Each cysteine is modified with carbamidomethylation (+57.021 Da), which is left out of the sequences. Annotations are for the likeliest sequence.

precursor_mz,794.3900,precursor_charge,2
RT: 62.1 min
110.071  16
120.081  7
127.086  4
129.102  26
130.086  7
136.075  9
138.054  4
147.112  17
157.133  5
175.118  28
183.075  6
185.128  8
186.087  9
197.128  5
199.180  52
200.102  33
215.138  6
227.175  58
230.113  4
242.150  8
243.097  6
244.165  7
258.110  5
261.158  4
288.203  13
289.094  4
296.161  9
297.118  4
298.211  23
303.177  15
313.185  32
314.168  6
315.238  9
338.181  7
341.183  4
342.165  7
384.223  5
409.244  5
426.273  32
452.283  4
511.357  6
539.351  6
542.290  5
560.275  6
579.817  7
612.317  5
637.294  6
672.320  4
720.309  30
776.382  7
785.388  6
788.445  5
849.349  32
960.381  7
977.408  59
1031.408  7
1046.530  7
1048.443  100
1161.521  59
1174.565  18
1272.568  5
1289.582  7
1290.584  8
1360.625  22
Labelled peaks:
y(1) +R 175.118
y(2) +Q 303.177
y(4) +QE 560.275
y(5) +C 720.309
y(6) +E 849.349
y(7) +Q 977.408
y(8) +A 1048.443
y(9) +L 1161.521
y(10) +Q 1289.582
y(11) +A 1360.625
b(2) +LL 227.175
b(3) +A 298.211
b(4) +Q 426.273
b(5) +L 539.351
y(7)-NH3 960.381
y(8)-NH3 1031.408
y(10)-NH3 1272.568
b(4)-NH3 409.244
a(2) 199.180
a(5) 511.357
precursor-NH3++ 785.388
internal-LA-CO 157.133
internal-LA 185.128
internal-AQ 200.102
internal-QL 242.150
internal-CQ 289.094
internal-LAQ 313.185
internal-AQLA 384.223
y(10) isotope 1290.584
Plausible peptides:
1. LLAQLAQECQEQR as its M+1 isotope (0.90)
Theoretical neutral mass: 1585.7882 Da
Cleavages seen: 10 of 12
Source protein: 1-phosphatidylinositol 4,5-bisphosphate phosphodiesterase beta-3 (PLCB3, Q01970)
Organism: Homo sapiens

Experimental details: organism=Homo sapiens. Recorded for this sample: material: cultured cells; medium: RPMI 1640 with 10% fetal calf serum. The protein sample was treated with trypsin for digestion. The data were collected using HCD fragmentation.